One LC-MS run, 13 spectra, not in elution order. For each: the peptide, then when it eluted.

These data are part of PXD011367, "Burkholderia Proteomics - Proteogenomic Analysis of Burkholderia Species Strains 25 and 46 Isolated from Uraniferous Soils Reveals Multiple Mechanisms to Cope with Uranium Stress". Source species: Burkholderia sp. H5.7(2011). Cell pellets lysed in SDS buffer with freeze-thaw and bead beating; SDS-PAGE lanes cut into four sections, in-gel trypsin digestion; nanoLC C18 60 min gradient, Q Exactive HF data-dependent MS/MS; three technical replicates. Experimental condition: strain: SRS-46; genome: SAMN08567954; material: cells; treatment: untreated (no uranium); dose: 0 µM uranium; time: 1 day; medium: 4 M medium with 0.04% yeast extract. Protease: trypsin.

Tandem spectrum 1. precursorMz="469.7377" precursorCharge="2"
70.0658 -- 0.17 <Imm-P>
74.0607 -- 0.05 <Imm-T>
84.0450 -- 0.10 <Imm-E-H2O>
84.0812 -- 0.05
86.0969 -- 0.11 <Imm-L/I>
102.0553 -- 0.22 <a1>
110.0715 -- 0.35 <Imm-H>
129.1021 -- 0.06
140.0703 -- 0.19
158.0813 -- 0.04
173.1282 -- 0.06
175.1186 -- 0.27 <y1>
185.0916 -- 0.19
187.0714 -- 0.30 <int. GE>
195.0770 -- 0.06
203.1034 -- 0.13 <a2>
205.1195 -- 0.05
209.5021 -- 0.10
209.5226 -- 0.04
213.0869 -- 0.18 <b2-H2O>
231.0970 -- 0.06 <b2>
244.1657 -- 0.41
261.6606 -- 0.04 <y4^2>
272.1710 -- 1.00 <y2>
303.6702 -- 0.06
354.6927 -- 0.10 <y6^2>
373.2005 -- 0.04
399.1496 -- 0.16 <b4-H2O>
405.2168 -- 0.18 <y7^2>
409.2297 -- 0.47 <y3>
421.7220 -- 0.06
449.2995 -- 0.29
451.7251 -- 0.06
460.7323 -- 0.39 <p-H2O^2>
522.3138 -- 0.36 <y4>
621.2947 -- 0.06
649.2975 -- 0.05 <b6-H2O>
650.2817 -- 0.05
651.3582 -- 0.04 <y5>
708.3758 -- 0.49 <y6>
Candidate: ETGELHPR
Certainty: 99%
RT (min): 20.0

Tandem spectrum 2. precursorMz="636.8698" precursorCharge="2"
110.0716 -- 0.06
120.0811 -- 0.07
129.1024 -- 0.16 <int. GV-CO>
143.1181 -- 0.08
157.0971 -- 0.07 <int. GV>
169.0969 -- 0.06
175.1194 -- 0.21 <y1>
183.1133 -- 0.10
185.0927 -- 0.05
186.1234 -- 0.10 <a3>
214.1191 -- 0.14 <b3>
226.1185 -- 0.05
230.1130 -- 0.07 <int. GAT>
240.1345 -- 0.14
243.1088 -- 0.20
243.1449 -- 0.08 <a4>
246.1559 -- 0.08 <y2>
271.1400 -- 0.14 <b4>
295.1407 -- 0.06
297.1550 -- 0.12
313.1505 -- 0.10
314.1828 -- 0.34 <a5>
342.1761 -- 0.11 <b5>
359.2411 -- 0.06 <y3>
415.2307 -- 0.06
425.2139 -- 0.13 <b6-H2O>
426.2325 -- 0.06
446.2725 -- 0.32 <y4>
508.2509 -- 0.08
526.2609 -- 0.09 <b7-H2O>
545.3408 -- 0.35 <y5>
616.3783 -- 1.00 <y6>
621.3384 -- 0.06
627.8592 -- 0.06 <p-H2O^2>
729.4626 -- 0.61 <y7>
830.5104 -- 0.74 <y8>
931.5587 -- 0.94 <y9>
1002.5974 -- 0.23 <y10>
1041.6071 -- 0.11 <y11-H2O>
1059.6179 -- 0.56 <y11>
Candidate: GGVGATTIAVSLAR
Certainty: 99%
RT (min): 37.2

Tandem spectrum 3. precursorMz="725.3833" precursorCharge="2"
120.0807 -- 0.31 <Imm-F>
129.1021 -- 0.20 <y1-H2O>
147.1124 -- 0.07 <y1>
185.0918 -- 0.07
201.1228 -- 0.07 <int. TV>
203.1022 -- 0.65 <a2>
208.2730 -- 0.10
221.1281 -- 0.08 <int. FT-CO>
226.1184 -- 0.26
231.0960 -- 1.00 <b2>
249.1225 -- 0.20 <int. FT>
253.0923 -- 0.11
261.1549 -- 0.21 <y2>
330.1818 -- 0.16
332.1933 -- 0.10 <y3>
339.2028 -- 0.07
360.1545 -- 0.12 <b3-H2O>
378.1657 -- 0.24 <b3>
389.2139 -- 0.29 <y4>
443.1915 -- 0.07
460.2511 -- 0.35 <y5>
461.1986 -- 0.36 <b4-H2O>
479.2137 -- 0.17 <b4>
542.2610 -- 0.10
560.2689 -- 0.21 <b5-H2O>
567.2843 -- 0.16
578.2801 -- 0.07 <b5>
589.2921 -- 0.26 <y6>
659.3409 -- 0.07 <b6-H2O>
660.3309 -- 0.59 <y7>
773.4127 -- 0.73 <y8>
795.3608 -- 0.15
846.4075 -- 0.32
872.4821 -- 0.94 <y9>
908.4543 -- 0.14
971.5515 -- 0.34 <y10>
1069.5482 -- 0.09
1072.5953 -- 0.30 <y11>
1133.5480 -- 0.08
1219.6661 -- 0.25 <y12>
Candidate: TEFTVVLAEAGANK
Certainty: 99%
RT (min): 42.6

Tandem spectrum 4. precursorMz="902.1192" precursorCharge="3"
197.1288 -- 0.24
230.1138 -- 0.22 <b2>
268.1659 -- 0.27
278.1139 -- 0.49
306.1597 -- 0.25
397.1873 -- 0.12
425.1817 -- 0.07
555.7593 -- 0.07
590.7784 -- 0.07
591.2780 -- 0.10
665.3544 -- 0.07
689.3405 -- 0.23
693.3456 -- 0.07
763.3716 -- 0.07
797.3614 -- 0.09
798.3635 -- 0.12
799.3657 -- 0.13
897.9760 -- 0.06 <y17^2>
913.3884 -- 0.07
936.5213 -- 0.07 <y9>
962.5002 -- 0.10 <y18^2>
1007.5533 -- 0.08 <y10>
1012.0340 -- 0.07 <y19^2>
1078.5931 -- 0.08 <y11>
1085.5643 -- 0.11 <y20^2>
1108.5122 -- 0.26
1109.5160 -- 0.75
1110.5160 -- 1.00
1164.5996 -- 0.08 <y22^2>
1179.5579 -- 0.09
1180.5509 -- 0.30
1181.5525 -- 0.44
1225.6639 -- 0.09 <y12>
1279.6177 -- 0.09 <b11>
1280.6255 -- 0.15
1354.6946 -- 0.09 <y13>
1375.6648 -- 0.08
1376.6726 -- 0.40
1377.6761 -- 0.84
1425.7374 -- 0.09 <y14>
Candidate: TQM(ox)SAFVELQQAEFAAADKGFTAVK
Certainty: 99%
RT (min): 48.3

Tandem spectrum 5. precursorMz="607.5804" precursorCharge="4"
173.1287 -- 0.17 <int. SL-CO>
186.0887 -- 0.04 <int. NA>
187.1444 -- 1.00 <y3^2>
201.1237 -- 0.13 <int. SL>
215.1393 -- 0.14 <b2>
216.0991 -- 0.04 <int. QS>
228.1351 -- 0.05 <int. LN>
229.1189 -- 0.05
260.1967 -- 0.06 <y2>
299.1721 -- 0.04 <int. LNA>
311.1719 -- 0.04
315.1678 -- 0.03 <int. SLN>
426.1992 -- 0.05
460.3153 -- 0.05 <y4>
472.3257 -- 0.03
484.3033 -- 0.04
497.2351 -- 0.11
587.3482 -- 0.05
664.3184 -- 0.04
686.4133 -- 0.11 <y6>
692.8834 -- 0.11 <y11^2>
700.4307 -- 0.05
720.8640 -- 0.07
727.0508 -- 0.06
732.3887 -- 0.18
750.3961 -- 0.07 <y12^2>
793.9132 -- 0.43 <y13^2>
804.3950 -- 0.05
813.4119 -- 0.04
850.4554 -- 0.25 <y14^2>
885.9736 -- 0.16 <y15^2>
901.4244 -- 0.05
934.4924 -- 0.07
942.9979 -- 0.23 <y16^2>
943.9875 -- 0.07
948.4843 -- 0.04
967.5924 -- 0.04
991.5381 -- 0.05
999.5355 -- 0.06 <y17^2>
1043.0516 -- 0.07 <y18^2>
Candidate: TLQSLNALSDYLERHPESLLK
Certainty: 99%
RT (min): 49.0

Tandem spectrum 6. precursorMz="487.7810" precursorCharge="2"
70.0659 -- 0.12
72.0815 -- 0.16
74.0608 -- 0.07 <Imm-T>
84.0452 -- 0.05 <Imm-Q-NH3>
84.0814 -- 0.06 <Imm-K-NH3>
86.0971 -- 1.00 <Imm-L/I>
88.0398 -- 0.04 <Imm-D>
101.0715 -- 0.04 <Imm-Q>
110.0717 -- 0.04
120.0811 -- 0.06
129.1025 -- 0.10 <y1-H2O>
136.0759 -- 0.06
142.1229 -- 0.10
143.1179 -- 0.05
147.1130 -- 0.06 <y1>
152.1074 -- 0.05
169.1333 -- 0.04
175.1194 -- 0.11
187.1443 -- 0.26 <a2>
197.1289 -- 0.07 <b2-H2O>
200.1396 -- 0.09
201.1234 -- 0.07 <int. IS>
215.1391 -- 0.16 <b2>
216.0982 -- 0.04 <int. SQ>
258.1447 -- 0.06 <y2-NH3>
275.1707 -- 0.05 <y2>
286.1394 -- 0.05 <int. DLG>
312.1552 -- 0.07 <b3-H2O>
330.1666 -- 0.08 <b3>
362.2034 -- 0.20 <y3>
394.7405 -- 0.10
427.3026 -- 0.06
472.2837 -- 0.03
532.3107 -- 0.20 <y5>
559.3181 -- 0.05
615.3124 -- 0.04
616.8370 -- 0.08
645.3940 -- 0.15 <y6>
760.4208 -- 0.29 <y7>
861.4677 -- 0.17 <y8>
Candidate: LTDLGISQK
Certainty: 99%
RT (min): 28.3

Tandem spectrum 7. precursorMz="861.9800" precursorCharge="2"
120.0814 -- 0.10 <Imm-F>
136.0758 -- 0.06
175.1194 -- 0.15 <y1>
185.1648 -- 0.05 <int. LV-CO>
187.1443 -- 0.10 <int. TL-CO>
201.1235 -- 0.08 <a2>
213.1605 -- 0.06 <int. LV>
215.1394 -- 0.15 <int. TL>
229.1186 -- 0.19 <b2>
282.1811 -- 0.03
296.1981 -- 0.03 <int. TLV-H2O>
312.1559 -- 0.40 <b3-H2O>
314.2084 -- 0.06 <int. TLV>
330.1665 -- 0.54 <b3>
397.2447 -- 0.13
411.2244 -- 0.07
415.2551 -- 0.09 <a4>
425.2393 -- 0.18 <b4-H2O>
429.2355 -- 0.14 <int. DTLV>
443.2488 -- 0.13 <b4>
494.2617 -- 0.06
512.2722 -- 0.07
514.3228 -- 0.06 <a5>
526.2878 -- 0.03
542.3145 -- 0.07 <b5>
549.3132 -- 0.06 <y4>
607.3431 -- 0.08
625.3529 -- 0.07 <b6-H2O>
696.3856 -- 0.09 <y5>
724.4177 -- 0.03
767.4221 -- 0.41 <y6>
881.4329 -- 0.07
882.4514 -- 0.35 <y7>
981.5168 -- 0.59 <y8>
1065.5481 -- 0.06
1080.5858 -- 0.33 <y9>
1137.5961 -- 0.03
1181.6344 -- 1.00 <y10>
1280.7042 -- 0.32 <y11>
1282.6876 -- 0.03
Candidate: LDTLVTVVDAFNFLR
Certainty: 99%
RT (min): 59.0

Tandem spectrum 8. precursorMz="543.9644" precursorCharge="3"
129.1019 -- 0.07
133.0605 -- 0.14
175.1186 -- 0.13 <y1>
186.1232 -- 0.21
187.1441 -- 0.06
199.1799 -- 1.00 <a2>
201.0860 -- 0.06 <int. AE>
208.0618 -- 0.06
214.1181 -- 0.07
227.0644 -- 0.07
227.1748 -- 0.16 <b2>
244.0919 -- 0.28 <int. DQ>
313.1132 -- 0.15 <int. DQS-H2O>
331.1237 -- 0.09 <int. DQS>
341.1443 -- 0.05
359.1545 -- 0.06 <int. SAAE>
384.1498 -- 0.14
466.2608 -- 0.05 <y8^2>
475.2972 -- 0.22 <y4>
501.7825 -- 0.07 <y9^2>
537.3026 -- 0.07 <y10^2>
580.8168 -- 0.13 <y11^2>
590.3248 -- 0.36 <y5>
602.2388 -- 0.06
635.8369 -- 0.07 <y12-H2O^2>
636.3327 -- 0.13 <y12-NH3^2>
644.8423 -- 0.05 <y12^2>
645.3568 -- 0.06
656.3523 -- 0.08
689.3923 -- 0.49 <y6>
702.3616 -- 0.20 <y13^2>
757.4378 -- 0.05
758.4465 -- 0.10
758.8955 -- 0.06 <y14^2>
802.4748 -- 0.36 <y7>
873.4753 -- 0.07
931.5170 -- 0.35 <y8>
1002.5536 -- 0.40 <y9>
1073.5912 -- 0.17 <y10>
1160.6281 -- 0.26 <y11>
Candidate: LIDQSAAEIVDTAKR
Certainty: 99%
RT (min): 35.1

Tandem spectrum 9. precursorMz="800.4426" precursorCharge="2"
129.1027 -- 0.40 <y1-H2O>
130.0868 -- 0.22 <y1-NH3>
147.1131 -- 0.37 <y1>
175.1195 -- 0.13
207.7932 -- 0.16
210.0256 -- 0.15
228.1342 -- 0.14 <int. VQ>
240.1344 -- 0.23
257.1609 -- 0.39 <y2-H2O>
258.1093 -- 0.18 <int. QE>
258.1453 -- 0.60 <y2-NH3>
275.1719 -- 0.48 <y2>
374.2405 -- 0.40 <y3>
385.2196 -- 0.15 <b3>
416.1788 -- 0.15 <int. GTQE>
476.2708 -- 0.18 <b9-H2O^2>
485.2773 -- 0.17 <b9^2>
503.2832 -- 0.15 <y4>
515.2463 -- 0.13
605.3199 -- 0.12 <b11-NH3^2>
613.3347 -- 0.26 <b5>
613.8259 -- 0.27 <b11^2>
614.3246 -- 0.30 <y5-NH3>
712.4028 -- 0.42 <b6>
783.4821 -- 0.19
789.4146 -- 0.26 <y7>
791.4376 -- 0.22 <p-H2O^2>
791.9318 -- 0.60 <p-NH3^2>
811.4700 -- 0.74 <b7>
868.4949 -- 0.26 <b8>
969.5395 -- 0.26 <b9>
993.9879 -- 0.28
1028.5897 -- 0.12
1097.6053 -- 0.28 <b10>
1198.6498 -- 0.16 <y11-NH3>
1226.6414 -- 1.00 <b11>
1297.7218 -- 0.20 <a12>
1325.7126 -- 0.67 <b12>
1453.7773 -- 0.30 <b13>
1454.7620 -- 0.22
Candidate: RVEVEVVGTQEVQK
Certainty: 99%
RT (min): 30.9

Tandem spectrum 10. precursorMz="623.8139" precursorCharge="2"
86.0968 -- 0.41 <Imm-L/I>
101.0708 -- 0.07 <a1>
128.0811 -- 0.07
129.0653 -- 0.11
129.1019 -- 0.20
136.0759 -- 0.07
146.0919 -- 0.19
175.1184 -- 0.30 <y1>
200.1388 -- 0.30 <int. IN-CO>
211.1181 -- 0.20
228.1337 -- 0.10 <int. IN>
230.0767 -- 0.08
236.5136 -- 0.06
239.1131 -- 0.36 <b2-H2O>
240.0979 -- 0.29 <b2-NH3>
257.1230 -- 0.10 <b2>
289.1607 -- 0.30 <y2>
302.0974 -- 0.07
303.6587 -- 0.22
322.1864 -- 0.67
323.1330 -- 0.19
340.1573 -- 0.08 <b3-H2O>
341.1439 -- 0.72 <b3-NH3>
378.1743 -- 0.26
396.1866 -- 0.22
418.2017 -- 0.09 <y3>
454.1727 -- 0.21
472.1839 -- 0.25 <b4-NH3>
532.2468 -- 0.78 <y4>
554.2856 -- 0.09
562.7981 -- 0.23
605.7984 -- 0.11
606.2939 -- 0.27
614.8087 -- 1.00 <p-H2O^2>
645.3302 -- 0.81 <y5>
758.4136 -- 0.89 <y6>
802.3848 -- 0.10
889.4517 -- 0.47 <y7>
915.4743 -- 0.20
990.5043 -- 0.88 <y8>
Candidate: QQTMLINENR
Certainty: 99%
RT (min): 28.2

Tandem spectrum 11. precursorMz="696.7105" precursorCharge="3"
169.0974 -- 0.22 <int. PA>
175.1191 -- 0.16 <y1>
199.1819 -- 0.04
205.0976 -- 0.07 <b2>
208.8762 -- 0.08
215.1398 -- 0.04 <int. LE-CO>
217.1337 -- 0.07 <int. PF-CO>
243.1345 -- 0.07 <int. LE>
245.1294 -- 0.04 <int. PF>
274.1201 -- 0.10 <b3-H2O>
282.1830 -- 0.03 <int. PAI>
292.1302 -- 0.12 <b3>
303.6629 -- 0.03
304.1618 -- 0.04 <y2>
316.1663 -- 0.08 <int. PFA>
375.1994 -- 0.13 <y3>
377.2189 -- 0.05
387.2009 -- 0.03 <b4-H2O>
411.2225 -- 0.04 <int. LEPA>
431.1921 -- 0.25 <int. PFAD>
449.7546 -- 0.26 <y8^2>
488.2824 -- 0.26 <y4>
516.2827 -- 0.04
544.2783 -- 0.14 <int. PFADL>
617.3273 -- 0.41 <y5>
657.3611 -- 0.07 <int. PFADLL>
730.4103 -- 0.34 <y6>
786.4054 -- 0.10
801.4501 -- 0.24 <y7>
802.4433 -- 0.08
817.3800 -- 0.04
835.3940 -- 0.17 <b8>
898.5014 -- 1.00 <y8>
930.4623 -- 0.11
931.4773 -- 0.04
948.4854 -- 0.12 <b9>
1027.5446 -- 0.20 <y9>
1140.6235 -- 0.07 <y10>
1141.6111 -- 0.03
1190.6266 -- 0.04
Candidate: FGSLPFADLLEPAIEIAER
Certainty: 99%
RT (min): 59.6

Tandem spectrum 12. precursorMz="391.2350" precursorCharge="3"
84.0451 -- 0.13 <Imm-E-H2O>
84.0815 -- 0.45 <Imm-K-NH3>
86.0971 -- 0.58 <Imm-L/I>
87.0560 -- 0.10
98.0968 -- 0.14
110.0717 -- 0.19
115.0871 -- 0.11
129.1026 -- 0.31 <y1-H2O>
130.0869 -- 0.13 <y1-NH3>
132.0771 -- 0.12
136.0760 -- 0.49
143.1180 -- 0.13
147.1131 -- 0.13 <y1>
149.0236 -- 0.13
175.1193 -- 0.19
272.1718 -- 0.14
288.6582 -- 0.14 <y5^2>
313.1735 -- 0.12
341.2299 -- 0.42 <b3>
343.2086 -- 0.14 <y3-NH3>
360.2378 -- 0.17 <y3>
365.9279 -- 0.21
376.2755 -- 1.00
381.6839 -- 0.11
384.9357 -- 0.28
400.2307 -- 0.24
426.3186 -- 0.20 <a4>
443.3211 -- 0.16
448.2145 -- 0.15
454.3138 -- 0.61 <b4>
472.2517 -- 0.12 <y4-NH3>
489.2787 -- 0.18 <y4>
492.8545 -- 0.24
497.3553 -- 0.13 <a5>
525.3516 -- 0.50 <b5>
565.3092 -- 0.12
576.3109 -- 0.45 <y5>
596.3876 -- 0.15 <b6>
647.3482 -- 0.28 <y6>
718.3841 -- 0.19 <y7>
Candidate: RALIAASEGRK
Certainty: 99%
RT (min): 19.4

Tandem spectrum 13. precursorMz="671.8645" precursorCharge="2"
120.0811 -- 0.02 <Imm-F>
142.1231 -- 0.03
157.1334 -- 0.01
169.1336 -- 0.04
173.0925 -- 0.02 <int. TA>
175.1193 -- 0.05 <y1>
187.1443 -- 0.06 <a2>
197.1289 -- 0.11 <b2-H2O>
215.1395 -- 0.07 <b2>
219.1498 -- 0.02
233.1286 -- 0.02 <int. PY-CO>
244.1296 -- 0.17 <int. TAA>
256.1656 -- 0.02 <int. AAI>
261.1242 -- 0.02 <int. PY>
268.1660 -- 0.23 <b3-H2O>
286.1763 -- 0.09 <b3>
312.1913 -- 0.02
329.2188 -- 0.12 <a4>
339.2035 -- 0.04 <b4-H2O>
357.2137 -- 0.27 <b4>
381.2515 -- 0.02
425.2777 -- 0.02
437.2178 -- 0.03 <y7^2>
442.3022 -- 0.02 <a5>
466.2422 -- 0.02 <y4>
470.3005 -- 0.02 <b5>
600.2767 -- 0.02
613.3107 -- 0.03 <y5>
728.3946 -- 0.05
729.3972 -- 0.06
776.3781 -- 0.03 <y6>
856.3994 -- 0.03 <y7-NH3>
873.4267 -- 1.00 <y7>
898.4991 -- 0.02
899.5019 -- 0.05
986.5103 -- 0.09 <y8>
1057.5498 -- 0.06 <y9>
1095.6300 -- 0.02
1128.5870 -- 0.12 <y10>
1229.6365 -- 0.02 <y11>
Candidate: ITAAIPYFGYAR
Certainty: 99%
RT (min): 44.0